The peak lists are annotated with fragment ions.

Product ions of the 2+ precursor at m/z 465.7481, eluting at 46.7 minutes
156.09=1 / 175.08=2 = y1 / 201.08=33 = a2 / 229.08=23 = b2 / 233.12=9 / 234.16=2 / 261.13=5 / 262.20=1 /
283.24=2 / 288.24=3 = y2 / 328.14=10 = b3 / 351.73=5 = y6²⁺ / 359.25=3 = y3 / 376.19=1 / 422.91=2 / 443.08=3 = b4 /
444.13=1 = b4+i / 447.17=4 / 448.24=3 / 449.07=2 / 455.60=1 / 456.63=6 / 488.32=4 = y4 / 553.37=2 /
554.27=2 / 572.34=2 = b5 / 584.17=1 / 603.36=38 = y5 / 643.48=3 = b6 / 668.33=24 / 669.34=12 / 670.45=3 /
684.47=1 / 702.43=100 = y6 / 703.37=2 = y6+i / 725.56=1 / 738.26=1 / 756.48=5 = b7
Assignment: DIVDEAIR [99%]
Formula: C39H67N11O15 | Precursor mass error: -0.2 ppm | Share of listed intensity explained: 73% | Bonds covered: 6 of 7 | Source protein: Uncharacterized protein (SAMN02745229_02497, A0A1M5ZNI9) | Residues: 1180-1187 | Species: Butyrivibrio fibrisolvens | Observed mass: 929.482 Da

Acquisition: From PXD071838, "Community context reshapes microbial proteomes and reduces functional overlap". The peptides come from proteins digested with trypsin. Fragmentation | CID. Fragment tolerance: 0.5 m/z.